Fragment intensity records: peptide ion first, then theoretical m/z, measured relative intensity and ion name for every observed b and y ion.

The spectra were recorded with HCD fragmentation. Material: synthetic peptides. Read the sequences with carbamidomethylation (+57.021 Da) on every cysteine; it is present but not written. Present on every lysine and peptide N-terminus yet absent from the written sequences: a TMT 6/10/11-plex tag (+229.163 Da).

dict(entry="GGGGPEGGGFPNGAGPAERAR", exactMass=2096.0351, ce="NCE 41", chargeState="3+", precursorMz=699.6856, mzs=[175.119, 201.632, 246.156, 287.192, 344.213, 350.198, 378.709, 401.235, 402.257, 414.228, 442.738, 458.256, 499.760, 548.286, 555.309, 621.821, 650.331, 684.351, 699.390, 707.353, 741.373, 756.411, 798.394, 827.448, 855.416, 877.422, 884.470, 905.933, 926.450, 961.969, 998.513, 1002.484, 1095.565], intensities=[33, 18, 14, 7, 8, 8, 9, 16, 11, 5, 10, 78, 3, 39, 4, 6, 4, 35, 13, 19, 17, 12, 28, 22, 100, 4, 10, 3, 3, 6, 7, 27, 15], ann=["y1", "y3²⁺", "y2", "b1", "b2", "y6²⁺", "y7²⁺", "b3", "y3", "y8²⁺", "y9²⁺", "b4", "y10²⁺", "y11²⁺", "b5", "y12²⁺", "y13²⁺", "b6", "y6", "y15²⁺", "b7", "y7", "b8", "y8", "b9", "y19²⁺", "y9", "y20²⁺", "b19²⁺", "b20²⁺", "y10", "b10", "y11"])

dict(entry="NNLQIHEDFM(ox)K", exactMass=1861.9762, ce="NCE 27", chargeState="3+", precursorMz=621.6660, mzs=[376.276, 458.256, 475.274, 523.311, 526.258, 539.796, 571.340, 582.800, 597.309, 670.380, 670.843, 699.399, 744.361, 785.406, 812.483, 914.449, 949.542, 1051.508], intensities=[44, 18, 97, 25, 62, 80, 18, 15, 97, 26, 31, 96, 13, 48, 100, 45, 9, 18], ann=["y1", "b2", "b6²⁺", "y2", "y6²⁺", "b7²⁺", "b3", "y7²⁺", "b8²⁺", "y3", "b9²⁺", "b4", "b10²⁺", "y4", "b5", "y5", "b6", "y6"])

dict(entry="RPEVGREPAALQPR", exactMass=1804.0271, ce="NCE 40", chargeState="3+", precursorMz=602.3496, mzs=[175.119, 272.172, 306.687, 376.724, 386.271, 462.782, 513.314, 519.296, 527.304, 584.352, 597.341, 612.367, 646.867, 655.389, 703.409, 710.389, 752.441, 767.439, 768.457, 815.965, 881.484], intensities=[100, 35, 6, 8, 38, 36, 31, 15, 20, 22, 88, 11, 22, 18, 20, 63, 98, 31, 12, 22, 26], ann=["y1", "y2", "b3²⁺", "y7²⁺", "b1", "b6²⁺", "y4", "y9²⁺", "b7²⁺", "y5", "y11²⁺", "b3", "b10²⁺", "y6", "b11²⁺", "y13²⁺", "y7", "b12²⁺", "b5", "b13²⁺", "y8"])